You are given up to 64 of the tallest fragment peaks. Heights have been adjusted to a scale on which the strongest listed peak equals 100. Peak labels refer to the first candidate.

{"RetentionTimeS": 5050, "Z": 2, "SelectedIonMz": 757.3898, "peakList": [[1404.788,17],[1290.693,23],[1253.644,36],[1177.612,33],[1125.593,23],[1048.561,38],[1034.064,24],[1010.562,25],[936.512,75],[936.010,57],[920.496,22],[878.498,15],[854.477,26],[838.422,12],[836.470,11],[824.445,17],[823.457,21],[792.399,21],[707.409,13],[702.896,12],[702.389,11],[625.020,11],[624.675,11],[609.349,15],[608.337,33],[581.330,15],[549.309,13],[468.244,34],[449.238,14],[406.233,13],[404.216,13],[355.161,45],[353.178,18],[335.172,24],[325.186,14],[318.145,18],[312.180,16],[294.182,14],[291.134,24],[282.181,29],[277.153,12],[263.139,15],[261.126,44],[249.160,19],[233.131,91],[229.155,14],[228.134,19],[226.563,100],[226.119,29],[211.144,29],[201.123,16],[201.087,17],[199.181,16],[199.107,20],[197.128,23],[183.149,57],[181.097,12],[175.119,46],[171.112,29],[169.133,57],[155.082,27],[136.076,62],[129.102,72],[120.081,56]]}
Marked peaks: 294.182: y2 +FK | 608.337: y6 | 707.409: y7 +V | 854.477: y8 +F | 1010.562: y10 +GV | 1125.593: y11 +D | 1253.644: y13 +GA | 261.126: b2 +M[Oxidation]L | 318.145: b3 +G | 129.102: y1-H2O | 277.153: y2-NH3 | 836.470: y8-H2O | 936.512: y9-NH3 | 197.128: b2-CH4SO | 325.186: b4-CH4SO | 233.131: a2 | 120.081: imm. F
Top candidate: M[Oxidation]LGADGVFVGSGIFK, firm, 99%
Molecular formula: C69H108N16O20S
Share of listed intensity explained: 33%
Backbone bonds with an ion: 8 of 14
Protein match: Pyridoxal 5'-phosphate synthase subunit PdxS (pdxS, H9UEX8)
Species: Fervidobacterium pennivorans
Termini: one end was not made by the enzyme
Residues the ladder does not order: M1-L2, G6-V7, G10-I13, F14-K15

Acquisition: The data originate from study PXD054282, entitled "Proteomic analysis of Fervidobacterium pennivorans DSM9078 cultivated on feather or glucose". This sample is of Fervidobacterium pennivorans DSM 9078 origin. Digested with trypsin. Acquisition instrument: Orbitrap Exploris 480.